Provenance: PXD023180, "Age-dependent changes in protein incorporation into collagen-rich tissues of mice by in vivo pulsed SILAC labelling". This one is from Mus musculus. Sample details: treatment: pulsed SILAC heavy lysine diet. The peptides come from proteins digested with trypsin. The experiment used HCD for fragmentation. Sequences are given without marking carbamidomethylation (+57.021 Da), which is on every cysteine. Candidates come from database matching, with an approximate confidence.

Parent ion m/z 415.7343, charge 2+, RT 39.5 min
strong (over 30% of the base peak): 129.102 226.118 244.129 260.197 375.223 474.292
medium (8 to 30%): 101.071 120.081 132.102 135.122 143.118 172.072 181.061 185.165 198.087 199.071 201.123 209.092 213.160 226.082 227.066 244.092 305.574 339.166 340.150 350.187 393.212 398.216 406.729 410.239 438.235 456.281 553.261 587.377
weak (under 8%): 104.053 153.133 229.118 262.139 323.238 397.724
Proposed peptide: QDLDVIK (confidence 90%)
Monoisotopic mass: 829.4545 Da; Precursor error: -0.6 ppm; Matched intensity: 45%; Bond coverage: 3 of 6; Cleavage: one end was not made by the enzyme; Residues the ladder does not order: Q1-D2, D4-V5, I6-K7
Labelled peaks: 260.20 = y2 | 474.29 = y4 | 587.38 = y5 | 244.09 = b2 | 129.10 = y1-H2O | 456.28 = y4-H2O | 226.08 = b2-H2O | 227.07 = b2-NH3 | 339.17 = b3-H2O | 340.15 = b3-NH3 | 553.26 = b5-H2O | 101.07 = a1 | 406.73 = p-H2O++